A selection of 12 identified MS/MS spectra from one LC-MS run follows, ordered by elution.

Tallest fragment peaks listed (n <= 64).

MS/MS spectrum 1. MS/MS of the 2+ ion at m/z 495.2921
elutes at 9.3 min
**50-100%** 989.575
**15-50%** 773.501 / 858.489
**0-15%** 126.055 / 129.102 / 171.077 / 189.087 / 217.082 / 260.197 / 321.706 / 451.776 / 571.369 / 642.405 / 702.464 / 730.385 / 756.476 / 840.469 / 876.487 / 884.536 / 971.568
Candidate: SEAGTRKKL
ID confidence: 0.99
Other contenders: none in contention
Species: Homo sapiens
Fragment ions: {"189.087": "a2", "217.082": "b2", "260.197": "y2", "451.776": "y8++", "702.464": "y6", "730.385": "b7", "756.476": "y7-NH3", "773.501": "y7", "840.469": "b8-H2O", "858.489": "b8", "884.536": "y8-H2O", "989.575": "precursor"}

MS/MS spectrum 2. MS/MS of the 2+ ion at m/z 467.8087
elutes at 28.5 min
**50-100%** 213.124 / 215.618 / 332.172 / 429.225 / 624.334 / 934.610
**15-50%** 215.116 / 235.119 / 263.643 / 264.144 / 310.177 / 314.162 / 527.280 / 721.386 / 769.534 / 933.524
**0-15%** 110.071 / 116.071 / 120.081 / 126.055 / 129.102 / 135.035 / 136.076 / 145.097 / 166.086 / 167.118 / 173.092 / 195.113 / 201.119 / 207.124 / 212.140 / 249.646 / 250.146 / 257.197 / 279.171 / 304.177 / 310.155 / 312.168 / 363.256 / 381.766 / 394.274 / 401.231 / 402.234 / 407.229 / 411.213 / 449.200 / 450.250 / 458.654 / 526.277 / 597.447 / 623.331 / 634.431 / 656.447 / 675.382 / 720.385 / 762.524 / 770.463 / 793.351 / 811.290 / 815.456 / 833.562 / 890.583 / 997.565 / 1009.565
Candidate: TAKKKVLF
ID confidence: 0.90
Other contenders: none in contention
Species: Homo sapiens
Fragment ions: {"120.081": "F immonium", "145.097": "a2", "166.086": "y1", "173.092": "b2", "279.171": "y2", "381.766": "y6++", "634.431": "y5", "656.447": "b6", "762.524": "y6", "769.534": "b7", "833.562": "y7", "934.610": "precursor"}

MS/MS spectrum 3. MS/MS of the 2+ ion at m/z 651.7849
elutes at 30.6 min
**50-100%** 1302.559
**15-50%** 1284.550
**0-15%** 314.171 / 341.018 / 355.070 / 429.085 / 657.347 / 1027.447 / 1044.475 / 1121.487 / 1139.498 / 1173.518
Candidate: EEEEERRYY
ID confidence: 0.90
Other contenders: none in contention
Species: Homo sapiens
Fragment ions: {"657.347": "y4", "1027.447": "y7-NH3", "1044.475": "y7", "1121.487": "b8", "1173.518": "y8", "1302.559": "precursor"}

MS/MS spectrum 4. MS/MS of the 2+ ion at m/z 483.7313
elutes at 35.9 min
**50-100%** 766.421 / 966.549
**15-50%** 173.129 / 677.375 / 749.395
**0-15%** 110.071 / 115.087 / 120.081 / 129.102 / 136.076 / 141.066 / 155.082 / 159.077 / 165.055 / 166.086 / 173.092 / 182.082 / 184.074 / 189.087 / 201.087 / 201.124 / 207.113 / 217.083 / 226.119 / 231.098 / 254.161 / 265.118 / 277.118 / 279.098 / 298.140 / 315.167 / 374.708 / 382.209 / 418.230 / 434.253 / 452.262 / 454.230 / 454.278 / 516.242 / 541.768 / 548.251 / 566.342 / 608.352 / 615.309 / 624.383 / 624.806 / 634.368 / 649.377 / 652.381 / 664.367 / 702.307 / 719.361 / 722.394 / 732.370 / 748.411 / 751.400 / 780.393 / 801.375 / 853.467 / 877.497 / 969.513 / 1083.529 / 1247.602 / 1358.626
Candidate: GESGEKNVF
ID confidence: 0.90
Other contenders: none in contention
Species: Homo sapiens
Fragment ions: {"120.081": "F immonium", "159.077": "a2", "166.086": "y1", "702.307": "b7", "780.393": "y7", "801.375": "b8"}

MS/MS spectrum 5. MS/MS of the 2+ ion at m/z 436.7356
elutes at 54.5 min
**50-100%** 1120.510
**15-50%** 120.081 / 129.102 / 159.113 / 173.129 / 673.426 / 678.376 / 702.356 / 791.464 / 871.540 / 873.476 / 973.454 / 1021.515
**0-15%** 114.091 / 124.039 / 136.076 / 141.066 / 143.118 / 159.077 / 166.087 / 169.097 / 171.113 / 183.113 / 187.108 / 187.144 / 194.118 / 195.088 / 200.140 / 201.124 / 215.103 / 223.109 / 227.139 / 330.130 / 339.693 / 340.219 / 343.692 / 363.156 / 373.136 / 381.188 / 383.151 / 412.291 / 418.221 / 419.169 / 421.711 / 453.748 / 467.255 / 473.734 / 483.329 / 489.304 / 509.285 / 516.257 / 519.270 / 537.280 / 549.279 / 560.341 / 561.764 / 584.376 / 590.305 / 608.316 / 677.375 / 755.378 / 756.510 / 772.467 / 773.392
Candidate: VASVGHGVF
ID confidence: 0.90
Other contenders: none in contention
Species: Homo sapiens
Fragment ions: {"120.081": "F immonium", "143.118": "a2", "166.087": "y1", "171.113": "b2", "516.257": "y5", "590.305": "b7-H2O", "608.316": "b7", "702.356": "y7", "755.378": "y8-H2O", "773.392": "y8"}

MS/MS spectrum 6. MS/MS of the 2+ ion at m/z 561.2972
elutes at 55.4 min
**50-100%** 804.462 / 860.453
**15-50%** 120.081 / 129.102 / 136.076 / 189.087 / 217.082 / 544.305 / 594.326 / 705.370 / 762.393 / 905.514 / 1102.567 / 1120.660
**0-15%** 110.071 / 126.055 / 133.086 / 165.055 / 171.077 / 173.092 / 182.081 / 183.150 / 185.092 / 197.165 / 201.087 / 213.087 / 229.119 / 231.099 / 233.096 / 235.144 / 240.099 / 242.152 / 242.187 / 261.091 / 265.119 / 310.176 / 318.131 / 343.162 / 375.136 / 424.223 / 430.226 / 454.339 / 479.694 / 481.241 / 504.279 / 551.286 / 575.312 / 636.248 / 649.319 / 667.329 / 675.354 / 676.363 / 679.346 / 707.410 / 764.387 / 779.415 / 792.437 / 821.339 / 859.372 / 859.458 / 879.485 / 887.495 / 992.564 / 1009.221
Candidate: SETPIIGNKY
ID confidence: 0.99
Other contenders: none in contention
Species: Homo sapiens
Fragment ions: {"136.076": "Y immonium", "182.081": "y1", "189.087": "a2", "217.082": "b2", "310.176": "y2", "318.131": "b3", "424.223": "y3", "481.241": "y4", "594.326": "y5", "707.410": "y6", "804.462": "y7", "887.495": "y8-H2O", "905.514": "y8"}

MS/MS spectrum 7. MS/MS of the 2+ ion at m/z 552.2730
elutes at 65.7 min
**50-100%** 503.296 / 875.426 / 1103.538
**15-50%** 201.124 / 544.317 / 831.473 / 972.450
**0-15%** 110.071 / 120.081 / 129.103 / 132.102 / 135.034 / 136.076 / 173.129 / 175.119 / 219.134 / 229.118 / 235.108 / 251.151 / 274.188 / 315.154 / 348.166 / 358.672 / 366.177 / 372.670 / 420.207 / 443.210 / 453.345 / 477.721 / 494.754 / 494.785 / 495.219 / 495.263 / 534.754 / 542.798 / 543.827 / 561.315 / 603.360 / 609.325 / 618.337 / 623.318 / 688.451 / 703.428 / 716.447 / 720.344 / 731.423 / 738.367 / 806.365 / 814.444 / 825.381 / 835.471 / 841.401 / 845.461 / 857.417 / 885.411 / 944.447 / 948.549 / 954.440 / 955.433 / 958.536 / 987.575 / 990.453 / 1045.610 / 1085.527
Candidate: DLHEKDFSL
ID confidence: 0.99
Other contenders: none in contention
Species: Homo sapiens
Fragment ions: {"110.071": "H immonium", "120.081": "F immonium", "132.102": "y1", "201.124": "a2", "219.134": "y2", "229.118": "b2", "348.166": "b3-H2O", "366.177": "b3", "443.210": "b7++", "477.721": "b8-H2O++", "494.754": "y8++", "495.219": "b4", "609.325": "y5", "623.318": "b5", "738.367": "y6", "857.417": "y7-H2O", "875.426": "y7", "885.411": "b7", "944.447": "a8", "954.440": "b8-H2O", "972.450": "b8", "1103.538": "precursor"}
Looks chimeric with: RLAVYIDRV (2+), giving y2 274.188, b5 603.360, b6 716.447, b7 831.473, y7 835.471, y8 948.549, b8 987.575

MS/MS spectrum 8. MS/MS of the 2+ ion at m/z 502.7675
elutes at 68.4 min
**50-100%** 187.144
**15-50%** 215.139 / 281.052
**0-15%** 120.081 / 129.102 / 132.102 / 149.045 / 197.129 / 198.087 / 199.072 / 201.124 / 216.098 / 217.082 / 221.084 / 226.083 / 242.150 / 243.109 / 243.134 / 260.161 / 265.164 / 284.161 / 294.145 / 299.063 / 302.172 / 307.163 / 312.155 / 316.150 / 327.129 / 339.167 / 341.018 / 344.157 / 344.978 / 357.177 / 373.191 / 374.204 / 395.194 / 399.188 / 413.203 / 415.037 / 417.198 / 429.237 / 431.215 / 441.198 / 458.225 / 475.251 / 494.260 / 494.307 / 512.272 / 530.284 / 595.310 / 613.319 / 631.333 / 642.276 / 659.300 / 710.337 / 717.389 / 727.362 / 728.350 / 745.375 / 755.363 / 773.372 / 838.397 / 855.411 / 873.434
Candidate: TLSEVTNQL
ID confidence: 0.99
Other contenders: none in contention
Species: Homo sapiens
Fragment ions: {"132.102": "y1", "187.144": "a2", "197.129": "b2-H2O", "198.087": "TN-H2O internal", "199.072": "SE-H2O internal", "201.124": "LS internal", "215.139": "b2", "216.098": "TN internal", "217.082": "SE internal", "242.150": "y2-H2O", "243.109": "NQ internal", "243.134": "y2-NH3", "260.161": "y2", "284.161": "b3-H2O", "302.172": "b3", "316.150": "SEV internal", "344.157": "TNQ internal", "357.177": "y3-NH3", "374.204": "y3", "413.203": "b4-H2O", "417.198": "SEVT internal", "429.237": "LSEV internal", "431.215": "b4", "458.225": "y4-NH3", "475.251": "y4", "512.272": "b5-H2O", "530.284": "b5", "613.319": "b6-H2O", "631.333": "b6", "727.362": "b7-H2O", "728.350": "b7-NH3", "745.375": "b7", "773.372": "y7-NH3", "873.434": "b8"}

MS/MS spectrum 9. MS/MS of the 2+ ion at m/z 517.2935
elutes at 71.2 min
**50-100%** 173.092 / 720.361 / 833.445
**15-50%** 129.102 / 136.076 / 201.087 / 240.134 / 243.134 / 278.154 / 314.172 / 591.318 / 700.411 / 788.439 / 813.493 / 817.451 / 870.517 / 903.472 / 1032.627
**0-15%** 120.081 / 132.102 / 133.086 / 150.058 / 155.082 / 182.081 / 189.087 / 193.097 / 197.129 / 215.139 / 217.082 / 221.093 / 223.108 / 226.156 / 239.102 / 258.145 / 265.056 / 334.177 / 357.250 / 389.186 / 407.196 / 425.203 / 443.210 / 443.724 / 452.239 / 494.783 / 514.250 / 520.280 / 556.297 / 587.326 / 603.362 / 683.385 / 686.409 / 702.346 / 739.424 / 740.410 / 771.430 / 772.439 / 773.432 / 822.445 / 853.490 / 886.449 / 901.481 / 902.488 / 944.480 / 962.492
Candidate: YGLLRANNL
ID confidence: 0.99
Other contenders: none in contention
Species: Homo sapiens
Fragment ions: {"132.102": "y1", "136.076": "Y immonium", "193.097": "a2", "221.093": "b2", "334.177": "b3", "587.326": "y5", "603.362": "b5", "683.385": "y6-NH3", "700.411": "y6", "788.439": "b7", "813.493": "y7", "853.490": "y8-NH3", "870.517": "y8", "902.488": "b8"}
Looks chimeric with: AEIEALEKM (2+), giving y1 150.058, b2 201.087, y2 278.154, b3 314.172, y3 407.196, b5 514.250, y4 520.280, y5 591.318, y6 720.361, y7 833.445, y8 962.492

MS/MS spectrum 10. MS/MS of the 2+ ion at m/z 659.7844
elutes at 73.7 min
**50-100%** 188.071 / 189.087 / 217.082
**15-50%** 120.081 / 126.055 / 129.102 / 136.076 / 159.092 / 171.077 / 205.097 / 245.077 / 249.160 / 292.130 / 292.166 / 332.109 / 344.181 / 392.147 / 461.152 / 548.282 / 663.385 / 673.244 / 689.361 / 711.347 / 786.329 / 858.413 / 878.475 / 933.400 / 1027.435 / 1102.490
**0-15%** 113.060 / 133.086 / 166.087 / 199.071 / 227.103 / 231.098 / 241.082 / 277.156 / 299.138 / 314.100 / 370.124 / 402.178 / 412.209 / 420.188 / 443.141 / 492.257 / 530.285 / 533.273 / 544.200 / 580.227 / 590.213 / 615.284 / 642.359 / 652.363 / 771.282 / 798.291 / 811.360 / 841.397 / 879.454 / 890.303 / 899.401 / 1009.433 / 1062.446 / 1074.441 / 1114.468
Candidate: SEDEFYKQSW
ID confidence: 0.99
Other contenders: none in contention
Species: Homo sapiens
Fragment ions: {"120.081": "F immonium", "136.076": "Y immonium", "159.092": "W immonium", "189.087": "a2", "199.071": "b2-H2O", "205.097": "y1", "217.082": "b2", "245.077": "ED internal", "292.130": "y2", "292.166": "YK internal", "314.100": "b3-H2O", "332.109": "b3", "392.147": "DEF internal", "402.178": "y3-H2O", "420.188": "y3", "443.141": "b4-H2O", "461.152": "b4", "548.282": "y4", "590.213": "b5-H2O", "711.347": "y5", "771.282": "b6", "858.413": "y6", "1009.433": "b8-H2O", "1027.435": "b8", "1102.490": "y8", "1114.468": "b9"}

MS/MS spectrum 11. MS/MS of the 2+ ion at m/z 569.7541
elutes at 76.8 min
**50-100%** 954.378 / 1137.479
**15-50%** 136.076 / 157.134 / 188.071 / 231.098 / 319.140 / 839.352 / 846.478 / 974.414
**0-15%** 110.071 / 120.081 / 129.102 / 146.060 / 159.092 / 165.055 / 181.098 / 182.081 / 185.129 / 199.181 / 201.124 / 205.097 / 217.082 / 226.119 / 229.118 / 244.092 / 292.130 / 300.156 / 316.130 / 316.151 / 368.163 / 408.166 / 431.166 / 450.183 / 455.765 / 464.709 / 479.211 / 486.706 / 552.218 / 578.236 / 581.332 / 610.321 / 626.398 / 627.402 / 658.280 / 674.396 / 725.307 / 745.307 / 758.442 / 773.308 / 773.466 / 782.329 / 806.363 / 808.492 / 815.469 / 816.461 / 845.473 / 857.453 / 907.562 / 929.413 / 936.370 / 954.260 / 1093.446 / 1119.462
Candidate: ALDGGFQMHY
ID confidence: 0.99
Other contenders: none in contention
Species: Homo sapiens
Fragment ions: {"110.071": "H immonium", "120.081": "F immonium", "136.076": "Y immonium", "157.134": "a2", "182.081": "y1", "185.129": "b2", "201.124": "LD-CO internal", "205.097": "GF internal", "229.118": "LD internal", "300.156": "b3", "319.140": "y2", "450.183": "y3", "578.236": "y4", "725.307": "y5", "782.329": "y6", "839.352": "y7", "936.370": "y8-H2O", "954.378": "y8"}

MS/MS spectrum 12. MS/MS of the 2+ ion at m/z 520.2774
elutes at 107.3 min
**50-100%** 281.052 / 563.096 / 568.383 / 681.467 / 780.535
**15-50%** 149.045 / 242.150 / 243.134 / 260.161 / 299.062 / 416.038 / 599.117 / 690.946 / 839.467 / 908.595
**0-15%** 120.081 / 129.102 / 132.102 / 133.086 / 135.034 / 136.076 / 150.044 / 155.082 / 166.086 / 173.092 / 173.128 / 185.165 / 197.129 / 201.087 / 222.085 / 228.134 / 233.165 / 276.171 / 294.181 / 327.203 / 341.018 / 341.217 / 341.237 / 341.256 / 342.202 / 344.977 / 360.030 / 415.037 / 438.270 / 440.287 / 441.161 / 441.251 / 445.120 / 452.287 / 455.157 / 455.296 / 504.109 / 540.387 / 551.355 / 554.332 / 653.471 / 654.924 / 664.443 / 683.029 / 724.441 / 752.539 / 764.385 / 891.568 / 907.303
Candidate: AEDGLLFKF
ID confidence: 0.90
Other contenders: none in contention
Species: Homo sapiens
Fragment ions: {"120.081": "F immonium", "166.086": "y1", "173.092": "a2", "201.087": "b2", "276.171": "y2-H2O", "294.181": "y2", "441.251": "y3", "554.332": "y4", "724.441": "y6", "839.467": "y7"}
Looks chimeric with: KLVNILVQL (2+), giving y1 132.102, y2 260.161, b3 341.256, b4 455.296, b5 568.383, b6 681.467, b7 780.535, b8 908.595

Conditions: This one is from Homo sapiens. Recorded for this sample: material: primary tumor tissue (colon); clinical group: colorectal signet ring cell carcinoma; extract: HLA class I peptides (W6/32 immunoprecipitation). These are peptides measured without any protease digest. MS/MS acquired on Orbitrap Ascend.